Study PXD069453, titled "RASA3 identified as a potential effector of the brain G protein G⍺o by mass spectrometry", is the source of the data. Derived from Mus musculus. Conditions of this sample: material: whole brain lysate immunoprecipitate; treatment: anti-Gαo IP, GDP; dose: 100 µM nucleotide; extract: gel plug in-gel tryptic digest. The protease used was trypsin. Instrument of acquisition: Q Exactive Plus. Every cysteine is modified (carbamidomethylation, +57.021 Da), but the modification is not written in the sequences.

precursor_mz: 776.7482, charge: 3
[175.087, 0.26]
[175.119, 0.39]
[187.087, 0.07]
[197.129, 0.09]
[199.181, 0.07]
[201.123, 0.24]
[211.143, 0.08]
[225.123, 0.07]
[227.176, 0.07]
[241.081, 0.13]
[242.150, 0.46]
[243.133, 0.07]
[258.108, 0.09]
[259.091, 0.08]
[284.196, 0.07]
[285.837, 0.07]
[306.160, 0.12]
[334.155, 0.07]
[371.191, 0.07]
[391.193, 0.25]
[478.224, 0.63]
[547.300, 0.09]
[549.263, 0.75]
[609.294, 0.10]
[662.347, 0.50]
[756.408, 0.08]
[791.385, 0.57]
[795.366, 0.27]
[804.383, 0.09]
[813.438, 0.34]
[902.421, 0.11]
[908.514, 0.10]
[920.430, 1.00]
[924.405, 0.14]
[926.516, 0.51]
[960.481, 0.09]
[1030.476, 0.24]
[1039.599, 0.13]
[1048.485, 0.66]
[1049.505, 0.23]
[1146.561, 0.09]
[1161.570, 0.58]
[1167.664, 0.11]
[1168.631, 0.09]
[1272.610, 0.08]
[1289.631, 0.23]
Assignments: 175.12 y1; 199.18 IL-CO internal; 201.12 SL internal; 225.12 LE-H2O internal; 227.18 IL internal; 241.08 EE-H2O internal; 242.15 LQ internal; 243.13 LE internal; 258.11 QE internal; 259.09 EE internal; 284.20 b2; 371.19 LQE internal; 391.19 y3; 478.22 y4; 549.26 y5; 662.35 y6; 791.39 y7; 813.44 b7; 902.42 y8-H2O; 908.51 b8-H2O; 920.43 y8; 926.52 b8; 1030.48 y9-H2O; 1039.60 b9; 1048.49 y9; 1161.57 y10; 1167.66 b10; 1272.61 y11-NH3; 1289.63 y11
Top hit: [Acetyl]-LKSLEAEILQLQEELASSER, more likely than not; else LK[Acetyl]SLEAEILQLQEELASSER, less likely
Localization is not certain.